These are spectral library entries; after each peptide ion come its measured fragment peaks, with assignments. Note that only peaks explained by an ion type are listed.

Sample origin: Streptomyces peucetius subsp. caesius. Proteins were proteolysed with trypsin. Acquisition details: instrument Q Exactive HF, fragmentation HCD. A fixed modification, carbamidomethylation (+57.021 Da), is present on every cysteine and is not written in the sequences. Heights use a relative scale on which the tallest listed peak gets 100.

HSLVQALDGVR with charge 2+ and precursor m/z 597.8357
110.072, 100 <immonium H> / 331.209, 41 <y3> / 225.099, 39 <b2> / 86.097, 35 <immonium L/I> / 970.568, 23 <y9>
1057.599, 21 <y10> / 857.484, 19 <y8> / 175.119, 18 <y1> / 588.828, 14 <precursor-H2O 2+> / 758.417, 14 <y7>
630.357, 10 <y6> / 338.182, 8 <b3> / 274.188, 7 <y2> / 197.103, 7 <a2> / 207.088, 5 <b2-H2O>
437.249, 5 <b4> / 320.172, 4 <b3-H2O> / 741.386, 3 <y7-NH3> / 84.045, 3 <immonium Q-NH3>
Estimated confidence: confident

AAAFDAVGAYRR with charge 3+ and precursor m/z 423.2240
120.081, 100 <immonium F> / 115.087, 91 <a2> / 175.119, 79 <y1> / 143.082, 69 <b2> / 396.728, 64 <y7 2+>
563.294, 51 <y10 2+> / 454.243, 39 <y8 2+> / 527.776, 37 <y9 2+> / 191.118, 32 <internal-AF-CO> / 334.140, 31 <internal-AFD>
136.076, 19 <immonium Y> / 129.066, 18 <internal-GA> / 622.339, 17 <y5> / 263.104, 16 <internal-FD> / 112.087, 13 <immonium R-NH3>
219.113, 12 <internal-AF>
Estimated confidence: confident